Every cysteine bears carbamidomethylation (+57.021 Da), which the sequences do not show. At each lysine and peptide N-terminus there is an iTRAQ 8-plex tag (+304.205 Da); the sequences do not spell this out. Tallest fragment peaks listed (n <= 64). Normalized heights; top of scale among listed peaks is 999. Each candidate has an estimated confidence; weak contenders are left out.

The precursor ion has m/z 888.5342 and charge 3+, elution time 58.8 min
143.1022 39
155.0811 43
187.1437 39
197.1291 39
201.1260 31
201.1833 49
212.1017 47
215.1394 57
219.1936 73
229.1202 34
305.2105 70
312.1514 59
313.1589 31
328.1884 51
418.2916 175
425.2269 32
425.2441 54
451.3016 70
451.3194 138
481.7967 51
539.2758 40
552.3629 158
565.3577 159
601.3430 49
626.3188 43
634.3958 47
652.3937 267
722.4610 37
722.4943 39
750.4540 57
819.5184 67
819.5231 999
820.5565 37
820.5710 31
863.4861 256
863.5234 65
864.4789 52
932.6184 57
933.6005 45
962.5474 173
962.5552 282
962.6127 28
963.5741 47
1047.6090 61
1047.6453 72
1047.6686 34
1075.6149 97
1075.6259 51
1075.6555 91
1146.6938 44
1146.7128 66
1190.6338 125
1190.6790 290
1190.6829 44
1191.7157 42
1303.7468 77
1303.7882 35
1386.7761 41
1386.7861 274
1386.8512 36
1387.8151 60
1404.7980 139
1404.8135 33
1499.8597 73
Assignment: IFSPNVLDITLVDLPGITK
Confidence: 0.99
Modified residues: only the fixed ones | Molecular formula: C110[13C]14H207N27[15N]2O34 | Theoretical neutral mass: 2662.5771 Da | Share of listed intensity explained: 66% | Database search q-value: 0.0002 | Residues the ladder does not order: P4-N5, G16-I17
Explained peaks:
451.32  y(1) +K
552.36  y(2) +T
722.46  y(4) +GI
819.52  y(5) +P
932.62  y(6) +L
1047.65  y(7) +D
1146.71  y(8) +V
418.29  b(1) +I
565.36  b(2) +F
652.39  b(3) +S
863.49  b(5) +PN
962.56  b(6) +V
1075.66  b(7) +L
1190.68  b(8) +D
1303.75  b(9) +I
1404.80  b(10) +T
634.40  b(3)-H2O
1386.79  b(10)-H2O
1499.86  b(11)-H2O
155.08  int(PG)
187.14  int(IT-CO)
197.13  int(IT-H2O)
212.10  int(PN)
215.14  int(IT)
539.28  int(PNVLD)
305.21  intact tag

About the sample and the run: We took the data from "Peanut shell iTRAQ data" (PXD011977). The sample is from Arachis hypogaea. The sample: run type: fraction series; material: shell; extract: high-pH reversed-phase peptide fraction; itraq channels: mixed treatment conditions. Proteolysis: trypsin. Source instrument: TripleTOF 5600.